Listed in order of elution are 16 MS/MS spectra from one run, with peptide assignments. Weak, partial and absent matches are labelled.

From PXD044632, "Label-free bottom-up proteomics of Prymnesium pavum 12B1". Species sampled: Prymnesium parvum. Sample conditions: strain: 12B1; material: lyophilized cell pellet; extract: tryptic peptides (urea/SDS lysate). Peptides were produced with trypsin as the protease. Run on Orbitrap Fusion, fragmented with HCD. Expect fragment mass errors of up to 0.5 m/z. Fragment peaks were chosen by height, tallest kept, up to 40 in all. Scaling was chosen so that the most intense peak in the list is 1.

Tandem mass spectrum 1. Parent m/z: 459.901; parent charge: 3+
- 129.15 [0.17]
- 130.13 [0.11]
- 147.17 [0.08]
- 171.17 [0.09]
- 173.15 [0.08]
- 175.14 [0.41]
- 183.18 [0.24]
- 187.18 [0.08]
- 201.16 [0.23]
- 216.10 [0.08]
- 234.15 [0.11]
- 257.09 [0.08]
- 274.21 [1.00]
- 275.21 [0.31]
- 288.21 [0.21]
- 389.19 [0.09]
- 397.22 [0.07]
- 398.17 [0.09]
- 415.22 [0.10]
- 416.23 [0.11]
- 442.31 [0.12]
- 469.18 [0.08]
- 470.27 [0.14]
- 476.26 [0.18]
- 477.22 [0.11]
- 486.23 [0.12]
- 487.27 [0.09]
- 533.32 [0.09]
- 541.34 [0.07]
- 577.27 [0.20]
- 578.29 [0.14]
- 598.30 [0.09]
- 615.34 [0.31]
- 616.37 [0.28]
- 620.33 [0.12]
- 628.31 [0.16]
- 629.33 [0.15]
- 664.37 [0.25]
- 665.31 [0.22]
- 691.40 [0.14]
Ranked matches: unidentified
Precursor neutral mass: 1376.681 Da

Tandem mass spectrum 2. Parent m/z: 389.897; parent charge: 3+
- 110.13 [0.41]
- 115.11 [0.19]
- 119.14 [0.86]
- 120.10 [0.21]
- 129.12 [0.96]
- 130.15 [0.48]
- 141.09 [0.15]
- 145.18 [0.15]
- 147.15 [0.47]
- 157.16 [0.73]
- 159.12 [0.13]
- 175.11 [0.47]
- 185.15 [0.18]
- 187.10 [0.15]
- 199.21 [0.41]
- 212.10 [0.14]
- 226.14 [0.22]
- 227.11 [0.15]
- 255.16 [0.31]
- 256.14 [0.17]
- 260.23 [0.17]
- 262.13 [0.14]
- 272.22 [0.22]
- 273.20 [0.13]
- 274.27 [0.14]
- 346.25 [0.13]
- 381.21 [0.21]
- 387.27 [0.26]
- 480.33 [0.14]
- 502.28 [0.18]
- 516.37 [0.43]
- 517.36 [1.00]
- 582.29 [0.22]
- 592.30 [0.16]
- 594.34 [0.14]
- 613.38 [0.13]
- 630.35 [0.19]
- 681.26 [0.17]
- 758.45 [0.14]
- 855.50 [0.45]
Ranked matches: no confident match
Precursor neutral mass: 1166.669 Da

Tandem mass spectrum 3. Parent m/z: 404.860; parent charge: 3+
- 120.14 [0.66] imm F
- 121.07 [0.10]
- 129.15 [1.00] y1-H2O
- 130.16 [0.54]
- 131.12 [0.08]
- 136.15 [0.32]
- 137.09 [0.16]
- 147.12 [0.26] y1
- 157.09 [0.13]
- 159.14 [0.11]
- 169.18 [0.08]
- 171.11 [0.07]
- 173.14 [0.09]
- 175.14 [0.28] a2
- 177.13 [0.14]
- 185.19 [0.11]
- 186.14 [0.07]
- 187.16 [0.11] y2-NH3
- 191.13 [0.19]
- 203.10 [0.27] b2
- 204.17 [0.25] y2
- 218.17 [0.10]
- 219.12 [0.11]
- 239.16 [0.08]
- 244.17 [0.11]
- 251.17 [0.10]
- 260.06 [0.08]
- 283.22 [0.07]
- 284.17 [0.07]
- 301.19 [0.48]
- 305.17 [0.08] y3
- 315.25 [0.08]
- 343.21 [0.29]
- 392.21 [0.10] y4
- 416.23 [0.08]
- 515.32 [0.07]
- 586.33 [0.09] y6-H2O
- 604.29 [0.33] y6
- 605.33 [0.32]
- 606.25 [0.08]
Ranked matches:
#1 MAFMKPDSTGK - 90%
Calculated monoisotopic mass: 1211.5679 Da
Protein: Mitochondrial 2-oxoglutarate/malate carrier protein (AB1Y20_005852, A0AB34J449)
Precursor neutral mass: 1211.558 Da
Order not fixed by the main ion series: M1-A2, F3-K5, P6-D7

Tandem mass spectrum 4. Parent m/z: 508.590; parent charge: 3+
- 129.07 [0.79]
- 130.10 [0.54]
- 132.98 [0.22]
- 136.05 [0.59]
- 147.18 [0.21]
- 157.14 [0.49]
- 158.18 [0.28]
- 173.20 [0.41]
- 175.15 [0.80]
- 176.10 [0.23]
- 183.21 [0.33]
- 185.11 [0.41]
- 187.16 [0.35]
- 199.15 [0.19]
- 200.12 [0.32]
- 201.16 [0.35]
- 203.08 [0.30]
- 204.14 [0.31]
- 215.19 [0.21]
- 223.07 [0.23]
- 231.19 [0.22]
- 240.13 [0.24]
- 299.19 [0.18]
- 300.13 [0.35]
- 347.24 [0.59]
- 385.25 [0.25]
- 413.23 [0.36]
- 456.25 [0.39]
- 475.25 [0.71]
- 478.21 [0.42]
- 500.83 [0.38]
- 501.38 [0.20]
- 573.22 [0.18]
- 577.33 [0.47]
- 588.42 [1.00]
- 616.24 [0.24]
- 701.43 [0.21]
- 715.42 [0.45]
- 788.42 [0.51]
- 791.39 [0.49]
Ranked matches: not identified
Precursor neutral mass: 1522.748 Da

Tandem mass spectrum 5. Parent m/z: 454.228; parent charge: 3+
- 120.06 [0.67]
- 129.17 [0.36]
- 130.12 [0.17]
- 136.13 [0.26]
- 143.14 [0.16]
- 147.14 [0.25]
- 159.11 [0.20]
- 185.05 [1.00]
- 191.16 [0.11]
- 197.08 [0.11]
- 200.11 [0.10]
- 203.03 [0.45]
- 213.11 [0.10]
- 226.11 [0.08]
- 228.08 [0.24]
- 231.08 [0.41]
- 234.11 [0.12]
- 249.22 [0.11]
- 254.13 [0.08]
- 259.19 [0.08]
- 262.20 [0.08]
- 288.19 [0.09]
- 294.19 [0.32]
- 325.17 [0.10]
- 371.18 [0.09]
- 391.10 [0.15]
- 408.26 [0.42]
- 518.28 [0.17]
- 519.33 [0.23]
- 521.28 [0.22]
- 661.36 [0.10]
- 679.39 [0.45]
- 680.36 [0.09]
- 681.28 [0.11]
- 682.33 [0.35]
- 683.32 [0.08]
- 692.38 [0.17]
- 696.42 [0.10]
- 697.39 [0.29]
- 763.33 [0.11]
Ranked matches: no reliable match
Precursor neutral mass: 1359.662 Da

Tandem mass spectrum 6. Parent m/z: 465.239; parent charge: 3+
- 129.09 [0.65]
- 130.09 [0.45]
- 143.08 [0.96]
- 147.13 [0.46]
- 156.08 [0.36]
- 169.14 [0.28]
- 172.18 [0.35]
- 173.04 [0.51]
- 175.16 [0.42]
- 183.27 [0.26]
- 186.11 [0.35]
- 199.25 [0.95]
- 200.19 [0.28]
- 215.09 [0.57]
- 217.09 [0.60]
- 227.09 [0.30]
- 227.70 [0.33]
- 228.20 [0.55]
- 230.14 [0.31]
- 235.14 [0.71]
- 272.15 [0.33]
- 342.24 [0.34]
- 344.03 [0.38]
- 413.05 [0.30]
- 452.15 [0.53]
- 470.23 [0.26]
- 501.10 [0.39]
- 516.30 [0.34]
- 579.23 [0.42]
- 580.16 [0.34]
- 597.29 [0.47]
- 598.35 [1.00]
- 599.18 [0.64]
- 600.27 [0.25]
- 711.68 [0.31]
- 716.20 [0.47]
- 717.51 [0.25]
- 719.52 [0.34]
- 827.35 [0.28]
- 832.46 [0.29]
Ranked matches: no reliable match
Precursor neutral mass: 1392.695 Da

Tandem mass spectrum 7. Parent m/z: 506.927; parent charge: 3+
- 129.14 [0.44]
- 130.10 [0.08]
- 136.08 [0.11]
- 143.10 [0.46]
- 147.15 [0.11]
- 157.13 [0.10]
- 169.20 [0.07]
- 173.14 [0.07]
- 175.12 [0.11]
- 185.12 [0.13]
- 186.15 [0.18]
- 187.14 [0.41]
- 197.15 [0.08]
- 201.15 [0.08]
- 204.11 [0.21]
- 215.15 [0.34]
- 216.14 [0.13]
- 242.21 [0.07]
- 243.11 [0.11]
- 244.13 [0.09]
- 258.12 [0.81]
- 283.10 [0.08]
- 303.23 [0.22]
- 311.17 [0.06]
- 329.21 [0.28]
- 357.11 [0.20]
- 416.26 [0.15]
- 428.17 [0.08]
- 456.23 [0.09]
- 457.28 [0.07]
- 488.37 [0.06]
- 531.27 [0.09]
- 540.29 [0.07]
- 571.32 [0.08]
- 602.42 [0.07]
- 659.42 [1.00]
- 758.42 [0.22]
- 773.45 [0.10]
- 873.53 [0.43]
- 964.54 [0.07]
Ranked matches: unidentified
Precursor neutral mass: 1517.759 Da

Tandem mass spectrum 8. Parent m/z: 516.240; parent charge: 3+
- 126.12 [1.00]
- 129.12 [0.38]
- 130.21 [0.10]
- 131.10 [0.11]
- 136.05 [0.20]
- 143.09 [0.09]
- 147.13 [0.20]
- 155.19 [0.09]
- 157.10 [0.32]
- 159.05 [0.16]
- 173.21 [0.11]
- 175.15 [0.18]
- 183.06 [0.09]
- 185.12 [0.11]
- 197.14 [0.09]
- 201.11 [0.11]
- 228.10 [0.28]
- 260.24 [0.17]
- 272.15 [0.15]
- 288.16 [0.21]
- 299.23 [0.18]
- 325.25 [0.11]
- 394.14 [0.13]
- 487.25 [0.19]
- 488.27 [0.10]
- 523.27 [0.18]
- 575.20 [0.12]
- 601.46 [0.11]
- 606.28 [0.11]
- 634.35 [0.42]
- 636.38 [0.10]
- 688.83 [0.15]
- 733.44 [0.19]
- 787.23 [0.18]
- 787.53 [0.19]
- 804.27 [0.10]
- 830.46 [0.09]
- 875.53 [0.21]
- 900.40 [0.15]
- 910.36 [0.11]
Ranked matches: not identified
Precursor neutral mass: 1545.698 Da

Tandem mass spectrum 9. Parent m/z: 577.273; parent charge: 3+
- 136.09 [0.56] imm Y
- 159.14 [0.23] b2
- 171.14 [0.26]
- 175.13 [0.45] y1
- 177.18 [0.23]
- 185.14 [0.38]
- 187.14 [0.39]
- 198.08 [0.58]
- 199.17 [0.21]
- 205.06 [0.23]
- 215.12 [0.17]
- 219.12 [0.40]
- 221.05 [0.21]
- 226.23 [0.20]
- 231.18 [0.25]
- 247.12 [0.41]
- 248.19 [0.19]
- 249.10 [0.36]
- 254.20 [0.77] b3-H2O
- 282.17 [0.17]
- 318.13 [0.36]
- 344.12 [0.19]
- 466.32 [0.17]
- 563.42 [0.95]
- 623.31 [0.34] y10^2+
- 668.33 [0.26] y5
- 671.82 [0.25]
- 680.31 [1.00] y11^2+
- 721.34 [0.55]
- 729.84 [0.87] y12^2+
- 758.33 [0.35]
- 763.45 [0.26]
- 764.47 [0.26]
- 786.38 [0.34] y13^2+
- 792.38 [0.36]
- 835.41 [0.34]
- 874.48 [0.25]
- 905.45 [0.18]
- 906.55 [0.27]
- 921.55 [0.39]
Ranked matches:
#1 GTLVNGEEFDSSYRR - 98%
Calculated monoisotopic mass: 1728.8067 Da
Protein: peptidylprolyl isomerase (AB1Y20_008117, A0AB34IUI5)
Precursor neutral mass: 1728.797 Da
Order not fixed by the main ion series: G1-T2, G6-D10, S11-R14

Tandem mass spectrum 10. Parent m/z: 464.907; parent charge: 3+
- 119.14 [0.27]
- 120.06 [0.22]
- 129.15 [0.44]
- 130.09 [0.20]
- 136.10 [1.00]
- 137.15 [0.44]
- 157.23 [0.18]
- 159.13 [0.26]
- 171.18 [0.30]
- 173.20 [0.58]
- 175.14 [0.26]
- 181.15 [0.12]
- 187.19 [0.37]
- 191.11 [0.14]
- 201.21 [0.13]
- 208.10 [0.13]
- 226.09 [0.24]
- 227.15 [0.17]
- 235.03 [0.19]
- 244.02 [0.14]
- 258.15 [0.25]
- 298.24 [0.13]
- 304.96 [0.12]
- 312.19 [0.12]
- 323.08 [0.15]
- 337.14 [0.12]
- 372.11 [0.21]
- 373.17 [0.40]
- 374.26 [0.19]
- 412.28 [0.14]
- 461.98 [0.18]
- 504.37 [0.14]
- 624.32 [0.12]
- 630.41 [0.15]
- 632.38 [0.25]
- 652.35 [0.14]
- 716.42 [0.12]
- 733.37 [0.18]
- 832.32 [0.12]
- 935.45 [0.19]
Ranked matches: no reliable match
Precursor neutral mass: 1391.699 Da

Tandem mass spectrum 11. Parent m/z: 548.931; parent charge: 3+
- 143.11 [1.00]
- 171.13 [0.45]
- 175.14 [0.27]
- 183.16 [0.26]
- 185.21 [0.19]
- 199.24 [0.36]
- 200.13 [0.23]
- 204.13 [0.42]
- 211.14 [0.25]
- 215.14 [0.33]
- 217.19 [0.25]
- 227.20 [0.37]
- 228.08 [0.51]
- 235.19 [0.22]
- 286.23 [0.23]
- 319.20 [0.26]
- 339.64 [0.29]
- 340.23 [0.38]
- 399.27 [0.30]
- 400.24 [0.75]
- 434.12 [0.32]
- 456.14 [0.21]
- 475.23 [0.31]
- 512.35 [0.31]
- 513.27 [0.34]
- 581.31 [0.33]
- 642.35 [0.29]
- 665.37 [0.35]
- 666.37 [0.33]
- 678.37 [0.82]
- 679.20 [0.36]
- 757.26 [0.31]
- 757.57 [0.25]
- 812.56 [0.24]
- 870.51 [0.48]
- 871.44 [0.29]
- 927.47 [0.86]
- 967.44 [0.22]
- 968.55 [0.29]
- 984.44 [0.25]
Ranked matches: none found
Precursor neutral mass: 1643.771 Da

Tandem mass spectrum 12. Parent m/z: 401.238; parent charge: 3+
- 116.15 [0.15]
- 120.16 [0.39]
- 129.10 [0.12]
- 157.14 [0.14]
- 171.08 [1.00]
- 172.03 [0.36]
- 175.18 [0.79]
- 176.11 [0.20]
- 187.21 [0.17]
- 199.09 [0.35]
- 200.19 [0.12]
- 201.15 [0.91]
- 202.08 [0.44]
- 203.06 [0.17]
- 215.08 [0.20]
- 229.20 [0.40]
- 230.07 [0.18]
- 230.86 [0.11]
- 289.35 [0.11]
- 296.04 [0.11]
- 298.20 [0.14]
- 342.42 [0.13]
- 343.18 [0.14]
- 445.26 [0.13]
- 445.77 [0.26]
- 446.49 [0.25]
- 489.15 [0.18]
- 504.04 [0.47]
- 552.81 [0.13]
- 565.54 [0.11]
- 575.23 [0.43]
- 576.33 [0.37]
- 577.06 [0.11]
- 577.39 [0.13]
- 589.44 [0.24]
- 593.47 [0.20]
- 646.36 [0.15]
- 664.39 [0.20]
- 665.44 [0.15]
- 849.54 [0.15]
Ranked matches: no peptide assigned
Precursor neutral mass: 1200.692 Da

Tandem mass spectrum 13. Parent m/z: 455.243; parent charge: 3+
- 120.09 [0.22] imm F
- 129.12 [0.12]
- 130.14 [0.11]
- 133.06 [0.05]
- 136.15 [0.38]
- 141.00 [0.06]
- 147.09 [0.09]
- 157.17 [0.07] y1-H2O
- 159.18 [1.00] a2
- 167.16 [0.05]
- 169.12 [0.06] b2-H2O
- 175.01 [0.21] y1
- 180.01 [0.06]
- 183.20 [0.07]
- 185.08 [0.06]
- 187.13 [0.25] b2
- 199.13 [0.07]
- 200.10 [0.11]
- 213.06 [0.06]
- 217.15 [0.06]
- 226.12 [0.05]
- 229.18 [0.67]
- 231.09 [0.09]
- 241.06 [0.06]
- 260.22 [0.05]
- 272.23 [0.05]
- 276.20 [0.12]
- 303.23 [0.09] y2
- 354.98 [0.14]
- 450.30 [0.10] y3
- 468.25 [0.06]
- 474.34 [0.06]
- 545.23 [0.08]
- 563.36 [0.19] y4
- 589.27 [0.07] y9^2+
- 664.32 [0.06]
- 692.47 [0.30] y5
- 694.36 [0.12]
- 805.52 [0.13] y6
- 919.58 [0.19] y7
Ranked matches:
#1 SVEENLELFKR - 99%
Calculated monoisotopic mass: 1362.7143 Da
Protein: glutamine--tRNA ligase (AB1Y20_022378, A0AB34JJC6)
Precursor neutral mass: 1362.707 Da
Order not fixed by the main ion series: S1-V2

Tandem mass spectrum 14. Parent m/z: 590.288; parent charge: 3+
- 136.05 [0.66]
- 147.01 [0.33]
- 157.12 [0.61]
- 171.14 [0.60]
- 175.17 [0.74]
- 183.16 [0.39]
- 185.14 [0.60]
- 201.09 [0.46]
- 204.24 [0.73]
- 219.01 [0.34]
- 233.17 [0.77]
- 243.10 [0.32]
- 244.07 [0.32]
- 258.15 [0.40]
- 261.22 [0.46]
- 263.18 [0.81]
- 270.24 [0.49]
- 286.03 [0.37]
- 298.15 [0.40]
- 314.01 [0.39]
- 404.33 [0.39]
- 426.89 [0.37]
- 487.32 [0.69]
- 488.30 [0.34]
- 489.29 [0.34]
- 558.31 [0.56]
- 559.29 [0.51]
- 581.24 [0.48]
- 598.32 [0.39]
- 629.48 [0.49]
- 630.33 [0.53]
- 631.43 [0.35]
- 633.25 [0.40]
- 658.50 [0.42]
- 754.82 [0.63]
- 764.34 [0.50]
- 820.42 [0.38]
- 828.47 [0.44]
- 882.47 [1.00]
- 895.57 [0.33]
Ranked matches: no peptide assigned
Precursor neutral mass: 1767.842 Da

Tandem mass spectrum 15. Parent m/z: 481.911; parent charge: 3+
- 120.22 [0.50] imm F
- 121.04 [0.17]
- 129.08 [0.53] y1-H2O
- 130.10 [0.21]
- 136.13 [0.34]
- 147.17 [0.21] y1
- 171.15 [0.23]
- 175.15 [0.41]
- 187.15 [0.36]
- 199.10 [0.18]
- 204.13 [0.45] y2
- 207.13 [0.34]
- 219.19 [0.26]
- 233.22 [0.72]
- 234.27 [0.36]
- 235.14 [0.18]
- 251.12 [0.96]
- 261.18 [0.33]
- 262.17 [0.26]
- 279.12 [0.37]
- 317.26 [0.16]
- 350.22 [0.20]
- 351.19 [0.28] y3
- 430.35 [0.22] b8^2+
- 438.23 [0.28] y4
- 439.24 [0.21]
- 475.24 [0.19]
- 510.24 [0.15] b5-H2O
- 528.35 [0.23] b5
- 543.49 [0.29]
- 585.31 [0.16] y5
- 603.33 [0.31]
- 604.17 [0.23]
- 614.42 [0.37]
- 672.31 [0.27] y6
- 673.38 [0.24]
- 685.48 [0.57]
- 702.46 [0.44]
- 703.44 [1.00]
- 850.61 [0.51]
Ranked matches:
#1 NSKPTPFSFSFGK - 99%
Calculated monoisotopic mass: 1442.7194 Da
Protein: Uncharacterized protein (AB1Y20_015074, A0AB34K0B6)
Precursor neutral mass: 1442.711 Da
Order not fixed by the main ion series: N1-T5, P6-F7

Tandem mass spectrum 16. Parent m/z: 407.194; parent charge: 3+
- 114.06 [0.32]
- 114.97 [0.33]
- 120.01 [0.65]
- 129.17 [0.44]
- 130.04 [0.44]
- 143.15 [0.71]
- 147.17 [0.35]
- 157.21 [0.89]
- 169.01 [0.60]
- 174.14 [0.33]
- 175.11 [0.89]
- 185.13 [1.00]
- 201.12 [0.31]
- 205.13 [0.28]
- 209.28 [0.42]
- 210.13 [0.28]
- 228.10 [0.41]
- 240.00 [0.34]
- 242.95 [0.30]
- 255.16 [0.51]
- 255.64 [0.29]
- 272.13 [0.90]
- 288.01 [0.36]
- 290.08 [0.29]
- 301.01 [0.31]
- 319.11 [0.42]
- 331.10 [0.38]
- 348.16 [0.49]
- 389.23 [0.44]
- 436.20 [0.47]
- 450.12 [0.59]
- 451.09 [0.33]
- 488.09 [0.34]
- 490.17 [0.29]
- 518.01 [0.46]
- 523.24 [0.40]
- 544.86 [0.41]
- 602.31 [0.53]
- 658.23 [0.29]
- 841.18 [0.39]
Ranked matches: no confident match
Precursor neutral mass: 1218.560 Da